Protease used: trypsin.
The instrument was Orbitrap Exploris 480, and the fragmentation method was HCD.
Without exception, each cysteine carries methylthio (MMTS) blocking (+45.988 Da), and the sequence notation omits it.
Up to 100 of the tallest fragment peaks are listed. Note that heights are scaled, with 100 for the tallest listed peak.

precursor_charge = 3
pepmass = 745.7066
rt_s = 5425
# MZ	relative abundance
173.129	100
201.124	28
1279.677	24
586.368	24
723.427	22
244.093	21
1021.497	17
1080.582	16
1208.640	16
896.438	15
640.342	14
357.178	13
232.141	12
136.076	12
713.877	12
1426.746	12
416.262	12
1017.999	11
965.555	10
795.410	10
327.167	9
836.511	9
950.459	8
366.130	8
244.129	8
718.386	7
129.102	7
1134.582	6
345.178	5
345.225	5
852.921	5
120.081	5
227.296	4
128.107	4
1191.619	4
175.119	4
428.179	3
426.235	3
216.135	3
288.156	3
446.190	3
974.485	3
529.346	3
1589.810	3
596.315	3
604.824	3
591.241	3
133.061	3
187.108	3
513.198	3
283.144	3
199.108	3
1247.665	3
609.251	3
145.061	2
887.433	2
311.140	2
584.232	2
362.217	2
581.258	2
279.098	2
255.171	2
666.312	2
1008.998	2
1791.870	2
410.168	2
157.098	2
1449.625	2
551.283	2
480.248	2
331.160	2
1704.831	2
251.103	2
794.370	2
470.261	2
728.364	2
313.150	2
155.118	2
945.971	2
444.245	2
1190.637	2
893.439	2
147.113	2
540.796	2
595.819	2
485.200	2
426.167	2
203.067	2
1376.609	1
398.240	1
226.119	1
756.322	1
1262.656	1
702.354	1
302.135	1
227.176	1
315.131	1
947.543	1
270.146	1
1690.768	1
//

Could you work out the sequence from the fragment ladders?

The precursor ion at m/z 745.7066 carries charge 3+, so its neutral mass is 2234.098 Da.

The y-ion series, read from the C-terminus, with a start of 19.018 (water plus a proton):
y1 175.119: +156.101 = R
y2 232.141: +57.022 = G
y3 345.225: +113.084 = L/I
y4 416.262: +71.037 = A
y5 529.346: +113.084 = L/I
y6 586.368: +57.022 = G
y7 723.427: +137.059 = H
y8 836.511: +113.084 = L/I
y9 965.555: +129.044 = E
y10 1080.582: +115.027 = D
y11 1208.640: +128.058 = Q
y12 1279.677: +71.037 = A
y13 1426.746: +147.069 = F
y14 1589.810: +163.064 = Y
y15 1704.831: +115.021 = D
y16 1791.870: +87.039 = S
Last y ion to MH+: 443.24 = an unassigned stretch

b series read N-terminus first; origin at a proton (1.007):
b2 201.124: +200.117 = possibly L/I + S, or T + V (order not shown)
b3 288.156: +87.032 = S
b4 345.178: +57.022 = G
b5 444.245: +99.067 = V

That gives <200.117>SGVSDYFAQDELHGLALGR; these steps do not settle the rest. I and L are not distinguished.

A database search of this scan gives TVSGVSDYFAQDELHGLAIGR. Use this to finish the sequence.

Gap 200.117 -> TV (200.116)
Calculated mass 2234.097 Da; observed 2234.098 Da.

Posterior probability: 0.99
Assigned peaks: 120.081 (immonium F), 129.102 (int. GV-CO), 136.076 (immonium Y), 145.061 (int. SG), 157.098 (int. GV), 173.129 (a2), 175.119 (y1), 187.108 (int. VS), 201.124 (b2), 203.067 (int. SD), 226.119 (int. VSG-H2O), 232.141 (y2), 244.093 (int. QD), 244.129 (int. VSG), 251.103 (int. DY-CO), 270.146 (b3-H2O), 279.098 (int. DY), 283.144 (int. YF-CO), 288.156 (b3), 302.135 (int. VSD), 311.140 (int. YF), 315.131 (int. AQD), 327.167 (b4-H2O), 331.160 (int. SGVS), 345.178 (b4), 345.225 (y3), 362.217 (y7++), 366.130 (int. SDY), 416.262 (y4), 426.167 (int. DYF), 426.235 (b5-H2O), 444.245 (b5), 513.198 (int. SDYF), 529.346 (y5), 540.796 (y10++), 586.368 (y6), 595.819 (y11-H2O++), 596.315 (y11-NH3++), 604.824 (y11++), 640.342 (y12++), 713.877 (y13++), 723.427 (y7), 795.410 (y14++), 836.511 (y8), 852.921 (y15++), 887.433 (y16-H2O++), 896.438 (y16++), 945.971 (y17++), 947.543 (y9-H2O), 965.555 (y9), 974.485 (y18++), 1008.998 (y19-H2O++), 1017.999 (y19++), 1080.582 (y10), 1190.637 (y11-H2O), 1191.619 (y11-NH3), 1208.640 (y11), 1262.656 (y12-NH3), 1279.677 (y12), 1426.746 (y13), 1589.810 (y14), 1704.831 (y15), 1791.870 (y16)